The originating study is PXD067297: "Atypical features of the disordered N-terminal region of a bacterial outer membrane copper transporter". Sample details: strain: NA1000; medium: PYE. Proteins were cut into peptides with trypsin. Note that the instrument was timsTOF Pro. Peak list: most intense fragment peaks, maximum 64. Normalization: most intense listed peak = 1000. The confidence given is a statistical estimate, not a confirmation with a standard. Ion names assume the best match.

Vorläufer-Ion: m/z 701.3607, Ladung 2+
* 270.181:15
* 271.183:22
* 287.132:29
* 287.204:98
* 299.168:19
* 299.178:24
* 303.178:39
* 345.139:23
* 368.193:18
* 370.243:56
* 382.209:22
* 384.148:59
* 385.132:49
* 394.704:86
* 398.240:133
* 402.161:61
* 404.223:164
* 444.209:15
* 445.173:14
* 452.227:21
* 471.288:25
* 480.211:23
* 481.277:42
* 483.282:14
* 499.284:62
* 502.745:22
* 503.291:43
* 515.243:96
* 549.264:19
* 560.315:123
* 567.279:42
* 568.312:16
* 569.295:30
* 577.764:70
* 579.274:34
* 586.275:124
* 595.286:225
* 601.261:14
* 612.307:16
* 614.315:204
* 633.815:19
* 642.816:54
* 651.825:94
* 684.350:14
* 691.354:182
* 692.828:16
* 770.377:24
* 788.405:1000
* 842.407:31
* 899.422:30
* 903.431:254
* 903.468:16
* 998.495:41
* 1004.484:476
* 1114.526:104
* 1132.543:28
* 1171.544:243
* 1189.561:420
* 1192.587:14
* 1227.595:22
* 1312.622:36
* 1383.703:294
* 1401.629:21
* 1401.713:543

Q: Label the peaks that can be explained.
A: b3 270.181, internal GQT 287.132, y3 303.178, internal QTD 345.139, a4 370.243, y8²⁺ 394.704, b4 398.240, internal GQTD 402.161, y4 404.223, internal TDPM 445.173, y9²⁺ 452.227, a5 471.288, b5-H2O 481.277, b5 499.284, y10²⁺ 502.745, y5 503.291, y6 560.315, y12-H2O²⁺ 586.275, y12²⁺ 595.286, b6 614.315, y13-H2O²⁺ 642.816, y13²⁺ 651.825, y7 691.354, y8 788.405, b8 842.407, b9 899.422, y9 903.431, b10 998.495, y10 1004.484, y11-H2O 1114.526, y11 1132.543, y12-H2O 1171.544, y12 1189.561, b13 1227.595, p 1401.713

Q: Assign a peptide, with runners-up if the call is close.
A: {"VLGQTDPMGVTGAR": 0.99}

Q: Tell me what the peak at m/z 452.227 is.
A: m/z 452.227 is assigned as y9²⁺, that is, the last 9 residues (DPMGVTGAR), charge 2+.

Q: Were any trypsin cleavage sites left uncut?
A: Missed sites: 0.

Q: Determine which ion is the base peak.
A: m/z 788.405 = y8; the last 8 residues (PMGVTGAR), charge 1+.

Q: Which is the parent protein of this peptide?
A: Thioredoxin reductase (CCNA_02964, A0A0H3CAF0), residues 211 to 224.